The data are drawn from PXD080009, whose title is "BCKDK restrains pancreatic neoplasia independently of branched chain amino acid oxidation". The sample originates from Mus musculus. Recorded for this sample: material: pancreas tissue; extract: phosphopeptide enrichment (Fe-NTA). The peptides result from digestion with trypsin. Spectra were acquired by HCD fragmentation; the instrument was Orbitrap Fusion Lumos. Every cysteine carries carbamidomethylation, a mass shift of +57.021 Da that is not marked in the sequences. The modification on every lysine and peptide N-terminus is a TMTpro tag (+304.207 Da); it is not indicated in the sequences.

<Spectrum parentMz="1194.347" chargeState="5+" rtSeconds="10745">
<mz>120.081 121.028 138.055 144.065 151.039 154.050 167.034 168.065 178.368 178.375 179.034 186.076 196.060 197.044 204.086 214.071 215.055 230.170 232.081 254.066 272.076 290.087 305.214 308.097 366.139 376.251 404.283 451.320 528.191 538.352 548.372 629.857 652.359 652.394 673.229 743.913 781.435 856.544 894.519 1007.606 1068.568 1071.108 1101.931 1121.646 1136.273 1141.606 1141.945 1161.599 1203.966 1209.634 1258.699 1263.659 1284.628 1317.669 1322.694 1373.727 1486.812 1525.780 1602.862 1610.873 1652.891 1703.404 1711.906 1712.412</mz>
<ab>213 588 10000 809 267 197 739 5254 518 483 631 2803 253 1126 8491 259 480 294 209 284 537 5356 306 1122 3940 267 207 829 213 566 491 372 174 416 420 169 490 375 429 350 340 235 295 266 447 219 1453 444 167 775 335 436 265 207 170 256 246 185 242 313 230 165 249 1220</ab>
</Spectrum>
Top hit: AFEN(+2746.93)VTDLQWLILDHNLLENSK
Confidence in the match: strong
Share of listed intensity explained: 80%
Cleavages seen: 13 of 21
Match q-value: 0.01
Observed mass: 5966.699 Da
Matched peaks:
  451.32 y1
  538.35 y2
  652.39 y3
  781.44 y4
  894.52 y5
  1007.61 y6
  1121.65 y7
  1258.70 y8
  629.86 y8++
  1373.73 y9
  1486.81 y10
  743.91 y10++
  376.25 b1
  652.36 b3
  1322.69 b9
  138.06 HexNAc fragment
  144.07 HexNAc fragment
  168.07 HexNAc-2H2O
  186.08 HexNAc-H2O
  204.09 HexNAc
  290.09 NeuGc-H2O
  308.10 NeuGc
  366.14 HexHexNAc
  528.19 Hex2HexNAc
  1141.95 Y1+++
  1209.63 Y2+++
  1263.66 Y3+++
  1317.67 Y4+++
  1610.87 Y0++
  1712.41 Y1++
  120.08 imm F
  305.21 cleaved tag